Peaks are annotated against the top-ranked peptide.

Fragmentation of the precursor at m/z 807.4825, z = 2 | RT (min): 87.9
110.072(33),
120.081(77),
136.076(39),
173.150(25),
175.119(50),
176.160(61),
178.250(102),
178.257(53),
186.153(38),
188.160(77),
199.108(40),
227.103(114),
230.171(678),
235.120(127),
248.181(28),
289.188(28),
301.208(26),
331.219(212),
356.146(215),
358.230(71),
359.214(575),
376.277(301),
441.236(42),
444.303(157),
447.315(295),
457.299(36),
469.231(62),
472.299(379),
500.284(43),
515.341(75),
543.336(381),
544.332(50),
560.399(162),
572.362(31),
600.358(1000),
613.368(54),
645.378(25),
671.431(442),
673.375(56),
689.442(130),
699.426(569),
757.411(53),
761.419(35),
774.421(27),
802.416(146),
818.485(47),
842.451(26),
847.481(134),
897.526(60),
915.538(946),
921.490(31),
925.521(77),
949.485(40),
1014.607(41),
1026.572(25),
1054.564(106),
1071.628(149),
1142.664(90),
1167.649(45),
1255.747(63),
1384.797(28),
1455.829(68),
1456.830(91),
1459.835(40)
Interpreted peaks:
y1 +K(+229.16)	376.277
y2 +A	447.315
y3 +I	560.399
y4 +E	689.442
y5 +E	818.485
y6 +P	915.538
y7 +V	1014.607
y8 +G	1071.628
y9 +A	1142.664
y10 +L	1255.747
b1 +(+229.16)-E	359.214
b2 +L	472.299
b3 +A	543.336
b4 +G	600.358
b5 +V	699.426
b7 +PE	925.521
b8 +E	1054.564
b9 +I	1167.649
y4-H2O	671.431
y6-H2O	897.526
a1	331.219
a2	444.303
a3	515.341
a4	572.362
a8	1026.572
internal-PE-CO	199.108
internal-PE	227.103
internal-PEE	356.146
internal-PEEI	469.231
whole tag	230.171
Leading candidate: (+229.16)-ELAGVPEEIAK(+229.16) (confidence 0.99)
PTMs: a TMT 6/10/11-plex tag on the N-terminus and a TMT 6/10/11-plex tag on K11
Monoisotopic mass: 1612.9442 Da
Mass error: +3.9 ppm
Share of listed intensity explained: 80%
Bond coverage: 10 of 10
Protein's organism: Desulfitobacterium hafniense
Neutral mass: 1612.950 Da
Peptide ends: one end was not made by the enzyme
Residues whose order the peaks leave open: none

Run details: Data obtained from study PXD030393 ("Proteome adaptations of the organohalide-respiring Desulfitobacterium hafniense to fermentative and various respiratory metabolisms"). Sample source (organism): Desulfitobacterium hafniense DCB-2. The protease used was trypsin. MS/MS on Orbitrap Fusion Lumos, fragmentation by HCD.